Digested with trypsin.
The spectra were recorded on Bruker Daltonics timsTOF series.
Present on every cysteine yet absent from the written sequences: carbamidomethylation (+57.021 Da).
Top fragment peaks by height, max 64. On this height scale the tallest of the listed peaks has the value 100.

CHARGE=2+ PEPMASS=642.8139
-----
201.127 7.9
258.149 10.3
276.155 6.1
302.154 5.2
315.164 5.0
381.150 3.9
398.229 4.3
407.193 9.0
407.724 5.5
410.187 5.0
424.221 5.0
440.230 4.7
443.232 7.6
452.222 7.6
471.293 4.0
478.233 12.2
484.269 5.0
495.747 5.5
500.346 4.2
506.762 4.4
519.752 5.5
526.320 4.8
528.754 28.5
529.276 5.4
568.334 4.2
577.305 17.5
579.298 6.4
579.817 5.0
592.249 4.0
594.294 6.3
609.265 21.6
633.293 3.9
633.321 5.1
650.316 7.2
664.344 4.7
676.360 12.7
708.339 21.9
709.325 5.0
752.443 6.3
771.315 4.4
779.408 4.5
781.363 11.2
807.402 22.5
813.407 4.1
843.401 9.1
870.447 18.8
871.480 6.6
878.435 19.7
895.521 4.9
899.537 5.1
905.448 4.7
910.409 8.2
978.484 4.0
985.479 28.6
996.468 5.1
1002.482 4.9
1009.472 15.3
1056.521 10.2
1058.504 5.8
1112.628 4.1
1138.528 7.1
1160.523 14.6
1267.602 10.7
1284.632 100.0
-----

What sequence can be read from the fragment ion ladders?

The precursor at m/z 642.8139 with charge 2+ has a neutral mass of 1283.613 Da.

y series, reading in from the C-terminus, initial value water plus a proton (19.018):
y2 276.155: +257.137 = maybe E + K, or R + T; order not shown
y3 407.193: +131.038 = M
y4 478.233: +71.040 = A
y5 577.305: +99.072 = V
y6 676.360: +99.055 = V
y8 870.447: +194.087 = maybe G + H, or P + P; order not shown
y9 985.479: +115.032 = D
y10 1056.521: +71.042 = A
From the last y ion up to MH+: 228.10 = maybe D + L/I, or E + V, or M + P, or N + N; order not shown

b series from the N-terminal end, starting value H+ (1.007):
b 609.265: +608.258 = an unread stretch
b 708.339: +99.074 = V
b 807.402: +99.063 = V
b 878.435: +71.033 = A
b 1009.472: +131.037 = M
b 1138.528: +129.056 = E
Whole peptide (MH+, less water) minus the last b ion: 128.08 = K

Sequence with mass gaps: [228.10]AD[194.087]VVAMEK.

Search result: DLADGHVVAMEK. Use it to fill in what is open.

Gap 228.10 -> DL (228.111)
Gap 194.087 -> GH (194.080)
Peptide mass: 1283.618 Da (calculated).

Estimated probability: 0.99
Annotated peaks:
  201.127 a2
  258.149 y2-18
  276.155 y2
  302.154 int VAM
  381.150 int ADGH
  407.193 y3
  478.233 y4
  519.752 y10-18(2+)
  528.754 y10(2+)
  577.305 y5
  609.265 b6
  676.360 y6
  708.339 b7
  779.408 a8
  807.402 b8
  870.447 y8
  878.435 b9
  985.479 y9
  1009.472 b10
  1056.521 y10
  1138.528 b11
  1284.632 parent